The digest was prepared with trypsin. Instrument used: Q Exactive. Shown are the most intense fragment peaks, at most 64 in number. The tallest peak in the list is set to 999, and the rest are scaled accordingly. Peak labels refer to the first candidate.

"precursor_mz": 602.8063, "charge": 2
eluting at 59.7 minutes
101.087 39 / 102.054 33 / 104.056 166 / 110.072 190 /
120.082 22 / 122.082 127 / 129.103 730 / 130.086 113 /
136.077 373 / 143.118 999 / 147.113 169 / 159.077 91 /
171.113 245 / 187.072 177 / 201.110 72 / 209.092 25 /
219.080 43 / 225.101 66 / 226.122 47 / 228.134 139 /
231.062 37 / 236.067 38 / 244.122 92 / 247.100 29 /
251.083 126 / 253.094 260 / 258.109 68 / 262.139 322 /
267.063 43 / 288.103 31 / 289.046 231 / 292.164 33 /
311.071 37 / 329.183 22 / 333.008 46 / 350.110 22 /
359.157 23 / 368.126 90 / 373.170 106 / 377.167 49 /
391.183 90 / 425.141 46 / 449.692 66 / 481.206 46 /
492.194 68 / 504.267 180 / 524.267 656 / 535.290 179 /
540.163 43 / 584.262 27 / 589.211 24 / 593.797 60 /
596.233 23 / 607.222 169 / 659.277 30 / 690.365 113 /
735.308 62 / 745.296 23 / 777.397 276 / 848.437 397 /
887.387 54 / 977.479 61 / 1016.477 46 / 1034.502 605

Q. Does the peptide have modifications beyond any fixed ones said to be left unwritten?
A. No, nothing to report.

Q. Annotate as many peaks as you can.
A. y1 (147.113), y2 (262.139), y3 (391.183), y4 (504.267), y6 (690.365), y7 (777.397), y8 (848.437), y9 (977.479), y10 (1034.502), b2 (171.113), b3 (228.134), y1-H2O (129.103), y1-NH3 (130.086), y3-H2O (373.170), b7-H2O (584.262), a2 (143.118), precursor-H2O 2+ (593.797), int AS (159.077), int GE (187.072), int GEA (258.109), imm E (102.054)

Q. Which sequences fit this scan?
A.
1. GIGEASSVLEDK (prob. 99%)